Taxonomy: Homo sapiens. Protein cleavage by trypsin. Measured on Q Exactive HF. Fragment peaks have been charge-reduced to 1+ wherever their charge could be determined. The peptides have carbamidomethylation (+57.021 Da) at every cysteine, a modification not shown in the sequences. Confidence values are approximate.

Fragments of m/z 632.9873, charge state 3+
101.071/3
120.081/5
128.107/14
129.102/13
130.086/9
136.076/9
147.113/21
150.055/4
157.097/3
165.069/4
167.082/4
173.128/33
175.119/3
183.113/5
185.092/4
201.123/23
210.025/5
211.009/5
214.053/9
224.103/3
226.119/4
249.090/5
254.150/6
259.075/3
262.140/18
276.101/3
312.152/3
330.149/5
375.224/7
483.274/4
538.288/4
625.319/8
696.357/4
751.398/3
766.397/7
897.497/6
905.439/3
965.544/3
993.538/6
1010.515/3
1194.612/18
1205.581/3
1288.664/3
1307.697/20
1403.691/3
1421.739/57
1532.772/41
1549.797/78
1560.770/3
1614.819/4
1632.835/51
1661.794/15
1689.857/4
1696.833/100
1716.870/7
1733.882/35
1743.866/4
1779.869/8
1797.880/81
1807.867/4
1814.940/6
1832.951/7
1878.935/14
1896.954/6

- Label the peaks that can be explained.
  101.071 is immonium Q, 129.102 is y1-H2O, 130.086 is y1-NH3, 136.076 is immonium Y, 147.113 is y1, 173.128 is a2, 183.113 is b2-H2O, 201.123 is b2, 249.090 is int TM[Oxidation], 262.140 is y2, 276.101 is int M[Oxidation]Q, 330.149 is b3-H2O, 375.224 is y3, 483.274 is y8^2, 538.288 is y4, 625.319 is y5, 696.357 is y6, 766.397 is y13-H2O^2, 965.544 is y8, 1194.612 is y10, 1307.697 is y11, 1421.739 is y12, 1532.772 is y13-NH3, 1549.797 is y13, 1632.835 is y14-CH4SO, 1696.833 is y14, 1733.882 is y15-CH4SO, 1779.869 is y15-H2O, 1797.880 is y15, 1896.954 is p

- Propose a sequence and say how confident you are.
  VTM[Oxidation]QNLNDRLASYLDK
Confidence: 99%
Not ruled out: none